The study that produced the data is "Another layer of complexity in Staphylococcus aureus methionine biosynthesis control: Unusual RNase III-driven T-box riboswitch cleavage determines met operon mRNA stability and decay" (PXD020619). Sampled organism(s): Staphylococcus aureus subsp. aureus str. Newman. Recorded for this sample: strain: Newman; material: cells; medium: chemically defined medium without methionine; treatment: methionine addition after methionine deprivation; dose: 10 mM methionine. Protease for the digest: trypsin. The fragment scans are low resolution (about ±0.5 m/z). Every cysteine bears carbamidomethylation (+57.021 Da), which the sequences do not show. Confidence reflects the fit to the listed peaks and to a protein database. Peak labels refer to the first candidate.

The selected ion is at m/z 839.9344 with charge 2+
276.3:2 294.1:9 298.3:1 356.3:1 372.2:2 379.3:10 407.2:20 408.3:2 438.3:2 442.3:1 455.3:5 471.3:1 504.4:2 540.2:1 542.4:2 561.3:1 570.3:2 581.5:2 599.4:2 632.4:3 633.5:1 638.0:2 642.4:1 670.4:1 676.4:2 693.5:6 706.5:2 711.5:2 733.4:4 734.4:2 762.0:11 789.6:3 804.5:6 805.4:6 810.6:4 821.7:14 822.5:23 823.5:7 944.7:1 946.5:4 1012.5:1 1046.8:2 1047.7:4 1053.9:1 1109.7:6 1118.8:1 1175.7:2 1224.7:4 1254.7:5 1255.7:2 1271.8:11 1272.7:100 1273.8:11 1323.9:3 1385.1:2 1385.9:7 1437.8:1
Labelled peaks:
455.3 → y4
570.3 → y5
1047.7 → y9
1272.7 → y12
1385.9 → y13
693.5 → y13^2
762.0 → y14^2
294.1 → b3
407.2 → b4
504.4 → b5
632.4 → b7
1109.7 → b11
1224.7 → b12
1323.9 → b13
1254.7 → y12-H2O
276.3 → b3-H2O
379.3 → a4
408.3 → b4 13C
633.5 → b7 13C
1273.8 → y12 13C
Interpretation: VGHLPGATNVYDVNSK[Label:13C(6)15N(2)], probability 0.99
Molecular formula: C67[13C]6H115N19[15N]2O24; Error: -1.4 ppm; Share of listed intensity explained: 63%; From protein: 5-methyltetrahydrofolate-homocysteine methyltransferase (metH, A0A0H3KAS5)